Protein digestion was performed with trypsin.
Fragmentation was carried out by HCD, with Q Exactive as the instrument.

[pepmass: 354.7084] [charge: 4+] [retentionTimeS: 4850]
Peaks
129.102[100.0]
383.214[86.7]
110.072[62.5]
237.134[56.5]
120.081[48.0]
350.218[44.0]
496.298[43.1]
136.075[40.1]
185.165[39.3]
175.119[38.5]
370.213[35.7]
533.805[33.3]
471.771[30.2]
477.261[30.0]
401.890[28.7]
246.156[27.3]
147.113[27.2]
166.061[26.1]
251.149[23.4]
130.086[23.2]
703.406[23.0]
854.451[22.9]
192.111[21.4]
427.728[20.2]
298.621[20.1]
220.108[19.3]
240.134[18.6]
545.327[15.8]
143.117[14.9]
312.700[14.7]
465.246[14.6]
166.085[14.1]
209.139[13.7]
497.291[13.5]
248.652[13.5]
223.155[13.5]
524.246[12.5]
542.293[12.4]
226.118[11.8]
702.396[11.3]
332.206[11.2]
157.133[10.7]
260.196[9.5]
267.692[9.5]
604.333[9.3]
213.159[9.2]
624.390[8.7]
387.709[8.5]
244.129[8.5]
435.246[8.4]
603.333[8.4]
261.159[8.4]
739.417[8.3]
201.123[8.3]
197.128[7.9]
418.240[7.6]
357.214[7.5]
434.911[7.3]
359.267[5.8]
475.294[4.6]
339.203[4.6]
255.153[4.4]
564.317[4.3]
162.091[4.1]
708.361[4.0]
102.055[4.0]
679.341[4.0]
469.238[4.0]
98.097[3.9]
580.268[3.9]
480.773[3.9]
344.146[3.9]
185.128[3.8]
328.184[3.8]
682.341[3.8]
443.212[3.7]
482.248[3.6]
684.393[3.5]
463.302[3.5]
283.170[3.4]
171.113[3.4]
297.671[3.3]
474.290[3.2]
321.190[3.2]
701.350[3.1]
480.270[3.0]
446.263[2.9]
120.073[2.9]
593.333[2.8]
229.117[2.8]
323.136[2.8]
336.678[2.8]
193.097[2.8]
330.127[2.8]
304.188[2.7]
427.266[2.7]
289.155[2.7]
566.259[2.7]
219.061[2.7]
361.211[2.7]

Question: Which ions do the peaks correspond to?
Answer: imm. H at 110.072 | y1 at 175.119 | a2 at 185.165 | y3^2 at 192.111 | int(VH-CO) at 209.139 | b2 at 213.159 | int(HL-CO) at 223.155 | int(VH) at 237.134 | int(DK) at 244.129 | y2 at 246.156 | y4^2 at 248.652 | int(HL) at 251.149 | y5-NH3^2 at 304.188 | y5^2 at 312.700 | int(LVD) at 328.184 | int(VDD) at 330.127 | b3-H2O at 332.206 | b6^2 at 339.203 | b3 at 350.218 | int(DKI) at 357.214 | y6-H2O^2 at 361.211 | y6^2 at 370.213 | y3 at 383.214 | b7-H2O^2 at 387.709 | y10^3 at 401.890 | y7^2 at 427.728 | y11^3 at 434.911 | y11^3 iso1 at 435.246 | int(LVDD) at 443.212 | b4 at 463.302 | int(HLVD) at 465.246 | y8^2 at 477.261 | y4 at 496.298 | y9^2 at 533.805 | y10-H2O^2 at 593.333 | y5 at 624.390 | y6 at 739.417 | y7 at 854.451

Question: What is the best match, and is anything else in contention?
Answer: LVHLVDDKIHAR (confident)